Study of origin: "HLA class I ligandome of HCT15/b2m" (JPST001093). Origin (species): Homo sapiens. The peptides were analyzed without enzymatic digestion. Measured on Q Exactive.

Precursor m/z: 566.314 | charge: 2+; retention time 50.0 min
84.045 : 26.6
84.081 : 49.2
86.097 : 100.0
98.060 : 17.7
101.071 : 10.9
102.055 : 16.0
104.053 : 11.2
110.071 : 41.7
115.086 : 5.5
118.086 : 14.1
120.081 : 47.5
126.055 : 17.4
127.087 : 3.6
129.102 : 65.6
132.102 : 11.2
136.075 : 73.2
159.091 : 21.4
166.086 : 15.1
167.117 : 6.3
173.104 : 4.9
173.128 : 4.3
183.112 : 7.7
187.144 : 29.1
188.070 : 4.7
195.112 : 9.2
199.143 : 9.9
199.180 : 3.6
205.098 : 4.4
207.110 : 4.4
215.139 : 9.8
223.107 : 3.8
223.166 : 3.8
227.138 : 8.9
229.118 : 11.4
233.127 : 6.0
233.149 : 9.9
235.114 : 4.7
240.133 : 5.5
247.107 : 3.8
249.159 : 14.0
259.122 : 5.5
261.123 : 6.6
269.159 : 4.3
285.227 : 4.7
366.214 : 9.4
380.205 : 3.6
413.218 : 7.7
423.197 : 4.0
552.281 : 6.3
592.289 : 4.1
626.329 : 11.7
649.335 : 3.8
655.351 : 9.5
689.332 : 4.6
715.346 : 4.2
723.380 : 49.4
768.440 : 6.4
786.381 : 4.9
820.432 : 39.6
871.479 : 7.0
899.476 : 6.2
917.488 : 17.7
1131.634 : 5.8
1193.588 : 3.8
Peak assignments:
  86.097 L/I immonium
  110.071 H immonium
  132.102 y1
  136.075 Y immonium
  167.117 internal PP-CO
  187.144 a2
  195.112 internal PP
  215.139 b2
  233.127 internal PY-CO
  261.123 internal PY
  269.159 y2
  366.214 y3
  552.281 internal PPPPY
  592.289 internal PPYPH
  626.329 y5
  649.335 internal PPPPYP
  723.380 y6
  820.432 y7
  917.488 y8
Proposed peptide: TLPPPPYPHL, probability 0.99
PTMs: none | Chemical formula: C56H82N12O13 | Explained intensity: 46% | Measured neutral mass: 1130.613 Da | Stretches of unproven order: T1-L2, P6-Y7